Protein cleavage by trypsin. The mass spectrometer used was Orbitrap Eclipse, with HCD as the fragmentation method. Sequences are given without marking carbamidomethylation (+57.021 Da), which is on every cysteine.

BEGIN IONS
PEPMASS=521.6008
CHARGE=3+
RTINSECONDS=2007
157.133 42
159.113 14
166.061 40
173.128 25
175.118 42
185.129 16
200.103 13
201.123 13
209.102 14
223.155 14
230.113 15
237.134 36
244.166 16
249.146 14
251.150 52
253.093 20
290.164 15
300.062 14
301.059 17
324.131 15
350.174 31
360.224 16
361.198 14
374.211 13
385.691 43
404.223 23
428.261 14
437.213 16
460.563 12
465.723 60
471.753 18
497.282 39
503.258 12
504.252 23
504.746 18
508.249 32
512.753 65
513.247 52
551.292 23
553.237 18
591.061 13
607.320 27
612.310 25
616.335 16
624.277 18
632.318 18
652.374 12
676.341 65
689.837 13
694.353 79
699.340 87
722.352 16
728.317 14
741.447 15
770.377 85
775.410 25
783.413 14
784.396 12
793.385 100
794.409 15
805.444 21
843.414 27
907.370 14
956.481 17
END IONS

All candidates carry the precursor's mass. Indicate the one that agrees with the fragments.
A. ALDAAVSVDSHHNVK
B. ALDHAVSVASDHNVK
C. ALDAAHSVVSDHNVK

ALDHAVSVASDHNVK, choice B.

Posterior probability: 99%
Ions assigned:
  360.224 y3
  497.282 y4
  249.146 y4^2+
  612.310 y5
  699.340 y6
  350.174 y6^2+
  770.377 y7
  385.691 y7^2+
  956.481 y9
  632.318 y12^2+
  689.837 y13^2+
  185.129 b2
  437.213 b4
  508.249 b5
  607.320 b6
  694.353 b7
  676.341 b7-18
  775.410 b8-18
  157.133 a2
  324.131 int DHA